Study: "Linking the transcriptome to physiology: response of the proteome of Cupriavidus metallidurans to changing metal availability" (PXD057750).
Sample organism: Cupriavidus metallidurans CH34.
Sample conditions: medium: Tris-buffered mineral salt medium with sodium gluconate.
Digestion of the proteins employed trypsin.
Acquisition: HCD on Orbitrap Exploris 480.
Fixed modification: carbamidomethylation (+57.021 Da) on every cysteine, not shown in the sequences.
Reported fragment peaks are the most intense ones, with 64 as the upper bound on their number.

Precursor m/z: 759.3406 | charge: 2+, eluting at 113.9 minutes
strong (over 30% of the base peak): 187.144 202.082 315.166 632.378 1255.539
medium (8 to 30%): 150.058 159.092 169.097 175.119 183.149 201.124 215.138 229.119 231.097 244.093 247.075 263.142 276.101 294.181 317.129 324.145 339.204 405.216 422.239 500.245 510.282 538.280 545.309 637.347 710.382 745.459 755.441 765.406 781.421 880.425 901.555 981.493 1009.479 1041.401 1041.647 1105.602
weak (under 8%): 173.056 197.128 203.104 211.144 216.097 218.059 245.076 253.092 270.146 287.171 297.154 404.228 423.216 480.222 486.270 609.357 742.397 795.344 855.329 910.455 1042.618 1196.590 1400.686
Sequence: TLWHVQDEMDLM 0.99
Mods: none
Theoretical neutral mass: 1516.6690 Da
Share of listed intensity explained: 28%
Source protein: 2,3-bisphosphoglycerate-dependent phosphoglycerate mutase (gpmA, Q1LRT9)
Residues: 64-75
Residues whose order the peaks leave open: T1-L2, W3-H4, M9-D10
Peaks accounted for:
- 187.144: a2
- 1255.539: b10
- 150.058: y1
- 538.280: b4
- 637.347: b5
- 1009.479: b8
- 159.092: Imm-W
- 263.142: y2
- 215.138: b2
- 880.425: b7
- 510.282: a4
- 765.406: b6
- 423.216: WHV internal
- 197.128: b2-H2O
- 480.222: HVQD internal